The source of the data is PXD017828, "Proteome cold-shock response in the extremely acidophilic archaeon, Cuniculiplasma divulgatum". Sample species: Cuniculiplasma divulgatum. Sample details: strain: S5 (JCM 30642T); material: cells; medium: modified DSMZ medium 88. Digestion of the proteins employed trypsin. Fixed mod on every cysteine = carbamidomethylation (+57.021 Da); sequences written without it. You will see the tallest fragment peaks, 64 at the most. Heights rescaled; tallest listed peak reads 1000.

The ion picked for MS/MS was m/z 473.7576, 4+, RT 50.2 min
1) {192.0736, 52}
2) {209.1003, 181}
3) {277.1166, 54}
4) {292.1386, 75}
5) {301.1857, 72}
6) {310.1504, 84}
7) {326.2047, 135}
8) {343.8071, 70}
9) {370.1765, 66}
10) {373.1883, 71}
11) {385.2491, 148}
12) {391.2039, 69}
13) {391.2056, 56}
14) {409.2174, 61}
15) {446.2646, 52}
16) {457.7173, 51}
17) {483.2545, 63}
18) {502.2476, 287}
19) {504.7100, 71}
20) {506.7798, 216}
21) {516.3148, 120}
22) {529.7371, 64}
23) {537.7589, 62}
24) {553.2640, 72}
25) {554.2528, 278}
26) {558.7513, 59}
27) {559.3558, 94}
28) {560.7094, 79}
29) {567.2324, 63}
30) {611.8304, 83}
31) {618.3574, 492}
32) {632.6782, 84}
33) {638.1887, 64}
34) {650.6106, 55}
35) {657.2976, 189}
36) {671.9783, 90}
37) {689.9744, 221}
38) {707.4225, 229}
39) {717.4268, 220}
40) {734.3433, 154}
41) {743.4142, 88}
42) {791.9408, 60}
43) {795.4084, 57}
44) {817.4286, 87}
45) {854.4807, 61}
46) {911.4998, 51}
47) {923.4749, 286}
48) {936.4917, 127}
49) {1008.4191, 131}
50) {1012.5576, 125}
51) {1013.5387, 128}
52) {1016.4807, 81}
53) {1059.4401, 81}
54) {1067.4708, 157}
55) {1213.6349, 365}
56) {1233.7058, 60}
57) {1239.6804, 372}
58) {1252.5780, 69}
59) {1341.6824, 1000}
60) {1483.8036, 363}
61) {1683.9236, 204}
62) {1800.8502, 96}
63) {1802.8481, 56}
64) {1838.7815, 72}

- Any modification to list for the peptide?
  No, there is none to report.

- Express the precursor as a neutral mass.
  Taking the proton mass 1.00728 off the m/z and then multiplying by 4 gives 1891.001 Da.

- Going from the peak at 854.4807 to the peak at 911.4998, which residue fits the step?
  The distance between the peaks is 57.0191, which fits the residue mass of glycine (G), 57.0215.

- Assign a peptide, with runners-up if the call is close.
  AHTVPFQVTGHVGSVTVR, 0.99

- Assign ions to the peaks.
  618.3574 -> y6 | 1239.6804 -> y12 | 1483.8036 -> y14 | 717.4268 -> y7 | 506.7798 -> y10^2 | 1683.9236 -> y16 | 209.1003 -> b2 | 1012.5576 -> y10 | 310.1504 -> b3 | 611.8304 -> y12-17^2 | 292.1386 -> b3-18 | 373.1883 -> internal PFQ | 391.2039 -> b7^2 | 409.2174 -> b4 | 854.4807 -> y8 | 791.9408 -> y15^2 | 391.2056 -> b4-18 | 911.4998 -> y9

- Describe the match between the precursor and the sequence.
  Calculated m/z: 473.7589; error: -2.7 ppm.

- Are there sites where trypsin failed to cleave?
  Zero.

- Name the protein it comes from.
  Small ribosomal subunit protein uS5 (rps5, A0A1N5VYP7), residues 124 to 141.

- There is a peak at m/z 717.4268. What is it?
  m/z 717.4268 represents y7, namely the last 7 residues (VGSVTVR), charge 1+.